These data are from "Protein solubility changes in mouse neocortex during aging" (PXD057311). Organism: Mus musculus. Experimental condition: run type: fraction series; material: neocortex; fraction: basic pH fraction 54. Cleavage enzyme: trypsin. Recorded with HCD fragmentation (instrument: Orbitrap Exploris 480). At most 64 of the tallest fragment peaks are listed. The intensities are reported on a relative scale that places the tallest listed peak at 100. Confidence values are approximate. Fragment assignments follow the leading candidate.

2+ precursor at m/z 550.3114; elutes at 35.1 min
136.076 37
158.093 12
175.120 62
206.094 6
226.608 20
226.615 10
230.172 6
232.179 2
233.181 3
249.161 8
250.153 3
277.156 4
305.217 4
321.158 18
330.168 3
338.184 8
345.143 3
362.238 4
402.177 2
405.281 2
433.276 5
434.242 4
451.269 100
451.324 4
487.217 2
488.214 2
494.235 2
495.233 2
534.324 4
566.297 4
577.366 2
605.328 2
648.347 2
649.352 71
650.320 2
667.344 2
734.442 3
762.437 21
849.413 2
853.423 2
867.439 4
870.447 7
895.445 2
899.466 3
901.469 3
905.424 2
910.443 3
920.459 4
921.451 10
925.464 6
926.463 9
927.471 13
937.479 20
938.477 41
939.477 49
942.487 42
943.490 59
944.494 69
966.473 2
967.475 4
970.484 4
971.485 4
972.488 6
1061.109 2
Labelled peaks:
m/z 175.120: y1
m/z 338.184: y2
m/z 451.269: y3
m/z 566.297: y4
m/z 667.344: y5
m/z 362.238: b1
m/z 433.276: b2
m/z 534.324: b3
m/z 649.352: b4
m/z 762.437: b5
m/z 158.093: y1-NH3
m/z 321.158: y2-NH3
m/z 434.242: y3-NH3
m/z 650.320: y5-NH3
m/z 405.281: a2
m/z 734.442: a5
m/z 249.161: int(LY-CO)
m/z 277.156: int(LY)
m/z 330.168: int(TDL)
m/z 136.076: imm. Y
m/z 305.217: tag ion
ID: (+304.21)-GATDLYR
Chance of being right: 99%
Calculated monoisotopic mass: 1098.5994 Da; Explained intensity: 46%; Bond coverage: 6 of 6; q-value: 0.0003; Protein match: Heparan sulfate 2-O-sulfotransferase 1 (Hs2st1, Q8R3H7); Precursor neutral mass: 1098.608 Da